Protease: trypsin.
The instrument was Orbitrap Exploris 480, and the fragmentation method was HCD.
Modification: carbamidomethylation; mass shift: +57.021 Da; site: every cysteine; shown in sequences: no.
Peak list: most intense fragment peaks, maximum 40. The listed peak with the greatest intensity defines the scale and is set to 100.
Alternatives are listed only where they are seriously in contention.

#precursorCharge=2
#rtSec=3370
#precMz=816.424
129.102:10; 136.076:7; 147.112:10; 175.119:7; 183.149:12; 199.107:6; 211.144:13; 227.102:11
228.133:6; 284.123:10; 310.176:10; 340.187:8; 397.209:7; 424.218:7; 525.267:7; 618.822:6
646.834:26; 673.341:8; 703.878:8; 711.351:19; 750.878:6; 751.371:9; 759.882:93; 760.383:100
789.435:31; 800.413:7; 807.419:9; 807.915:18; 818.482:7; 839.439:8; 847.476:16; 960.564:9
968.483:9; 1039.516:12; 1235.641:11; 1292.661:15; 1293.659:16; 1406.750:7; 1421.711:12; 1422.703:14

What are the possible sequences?
- IPEGPVAEKWTNYK (confident)

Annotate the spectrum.
| m/z | ion |
|---|---|
| 760.383 | y13++ M+1 |
| 759.882 | y13++ |
| 646.834 | y11++ |
| 711.351 | y5 |
| 807.915 | p-NH3++ |
| 1293.659 | y11 M+1 |
| 1292.661 | y11 |
| 1422.703 | y12 M+1 |
| 211.144 | b2 |
| 1421.711 | y12 |
| 1039.516 | y8 |
| 183.149 | a2 |
| 1235.641 | y10 |
| 227.102 | int. PE |
| 147.112 | y1 |
| 310.176 | y2 |
| 129.102 | y1-H2O |
| 284.123 | int. PEG |
| 751.371 | y13-NH3++ |
| 807.419 | p-H2O++ |
| 968.483 | y7 |
| 839.439 | y6 |
| 340.187 | b3 |
| 397.209 | b4 |
| 424.218 | y3 |
| 136.076 | imm Y |
| 525.267 | y4 |
| 750.878 | y13-H2O++ |
| 199.107 | int. PE-CO |

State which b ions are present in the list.
b2, b3 and b4.

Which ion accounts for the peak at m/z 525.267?
The ion at m/z 525.267 is y4, corresponding to the last 4 residues (TNYK), charge 1+.